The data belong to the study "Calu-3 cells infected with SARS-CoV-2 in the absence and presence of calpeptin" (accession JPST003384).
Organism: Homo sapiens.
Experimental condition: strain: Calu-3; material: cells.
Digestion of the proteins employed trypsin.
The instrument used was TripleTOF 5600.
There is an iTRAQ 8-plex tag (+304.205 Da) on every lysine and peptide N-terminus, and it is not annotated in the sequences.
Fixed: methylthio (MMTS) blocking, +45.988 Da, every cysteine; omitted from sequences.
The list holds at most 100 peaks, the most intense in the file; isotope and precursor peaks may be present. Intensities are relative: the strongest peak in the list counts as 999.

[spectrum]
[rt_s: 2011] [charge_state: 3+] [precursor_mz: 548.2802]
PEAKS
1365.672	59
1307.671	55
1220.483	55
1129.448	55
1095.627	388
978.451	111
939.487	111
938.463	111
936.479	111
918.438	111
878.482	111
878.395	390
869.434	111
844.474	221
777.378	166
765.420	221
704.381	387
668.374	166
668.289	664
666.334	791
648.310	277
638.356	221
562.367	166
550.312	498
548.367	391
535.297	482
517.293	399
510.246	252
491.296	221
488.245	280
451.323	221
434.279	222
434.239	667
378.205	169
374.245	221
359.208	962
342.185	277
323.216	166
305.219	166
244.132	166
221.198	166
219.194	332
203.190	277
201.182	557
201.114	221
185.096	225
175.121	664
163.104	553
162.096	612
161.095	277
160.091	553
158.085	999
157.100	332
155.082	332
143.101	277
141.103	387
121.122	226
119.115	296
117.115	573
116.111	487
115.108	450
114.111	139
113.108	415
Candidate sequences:
  ETMVTSTTEPSR - 0.99
Mods: only the fixed ones
Precursor mass error: +0.1 ppm
Explained intensity: 35%
Backbone bonds with an ion: 7 of 11
Protein: Glucosidase 2 subunit beta (PRKCSH, P14314)
Protein positions: 488-499
Order not shown by the fragments: E1-T2, S6-T8, P10-S11
Labelled peaks:
359.208 y3
666.334 b3
175.121 y1
117.115 reporter ion
116.111 reporter ion
535.297 b2
115.108 reporter ion
113.108 reporter ion
517.293 b2-18
119.115 reporter ion
488.245 y4
342.185 y3-17
121.122 reporter ion
638.356 a3
765.420 b4
777.378 y7
114.111 reporter ion